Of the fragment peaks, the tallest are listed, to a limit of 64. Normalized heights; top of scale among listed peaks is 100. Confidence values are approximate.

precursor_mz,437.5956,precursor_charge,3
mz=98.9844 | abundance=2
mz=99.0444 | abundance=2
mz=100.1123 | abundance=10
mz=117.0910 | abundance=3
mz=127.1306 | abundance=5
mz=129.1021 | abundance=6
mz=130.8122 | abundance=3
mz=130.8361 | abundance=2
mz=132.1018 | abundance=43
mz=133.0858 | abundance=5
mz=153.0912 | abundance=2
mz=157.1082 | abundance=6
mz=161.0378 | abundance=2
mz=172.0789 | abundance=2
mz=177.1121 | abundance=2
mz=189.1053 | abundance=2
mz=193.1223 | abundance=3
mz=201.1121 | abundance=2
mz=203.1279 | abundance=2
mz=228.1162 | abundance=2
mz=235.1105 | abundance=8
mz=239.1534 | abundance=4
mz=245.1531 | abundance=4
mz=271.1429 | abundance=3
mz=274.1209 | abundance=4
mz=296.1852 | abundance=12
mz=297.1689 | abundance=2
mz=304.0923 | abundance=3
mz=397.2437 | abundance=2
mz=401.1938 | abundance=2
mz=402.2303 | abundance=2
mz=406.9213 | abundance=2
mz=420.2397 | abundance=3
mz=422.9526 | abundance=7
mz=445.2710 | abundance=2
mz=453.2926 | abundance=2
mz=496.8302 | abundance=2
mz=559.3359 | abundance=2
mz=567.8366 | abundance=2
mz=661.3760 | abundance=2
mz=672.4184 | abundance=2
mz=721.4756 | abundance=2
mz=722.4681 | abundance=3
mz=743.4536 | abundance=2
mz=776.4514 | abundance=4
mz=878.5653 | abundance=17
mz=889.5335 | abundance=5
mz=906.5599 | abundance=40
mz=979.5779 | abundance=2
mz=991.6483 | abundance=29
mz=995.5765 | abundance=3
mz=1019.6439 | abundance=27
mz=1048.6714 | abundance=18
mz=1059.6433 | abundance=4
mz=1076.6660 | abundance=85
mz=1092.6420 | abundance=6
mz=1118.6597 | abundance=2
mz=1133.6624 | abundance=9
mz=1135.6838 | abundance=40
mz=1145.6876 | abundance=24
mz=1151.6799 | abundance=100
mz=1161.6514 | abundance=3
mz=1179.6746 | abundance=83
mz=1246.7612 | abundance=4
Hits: {"RPAALRGALLGCL": "90%"}
PTMs: none
Chemical formula: C57H103N19O14S
Monoisotopic mass: 1309.7653 Da
Intensity explained: 69%
Source protein: Ribonuclease T2 (RNASET2, O00584)
Species: Homo sapiens
Observed mass: 1309.765 Da
Stretches of unproven order: R1-A8
Fragment matches: 132.1018 is y(1), 161.0378 is int GC, 235.1105 is y(2), 274.1209 is y(3)-H2O, 397.2437 is b(8)^2+, 445.2710 is b(9)-NH3^2+, 776.4514 is b(8)-NH3, 878.5653 is a(9), 889.5335 is b(9)-NH3, 906.5599 is b(9), 991.6483 is a(10), 1019.6439 is b(10), 1048.6714 is a(11), 1059.6433 is b(11)-NH3, 1076.6660 is b(11), 1151.6799 is a(12), 1179.6746 is b(12)

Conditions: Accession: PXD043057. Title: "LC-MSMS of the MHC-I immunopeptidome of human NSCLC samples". Species: Homo sapiens. Conditions of this sample: material: lung tumor tissue; clinical group: non-small cell lung carcinoma; extract: MHC class I immunoprecipitation (W6/32), eluted peptides. Digestion enzyme: none used. Measurements were performed with orbitrap as the instrument.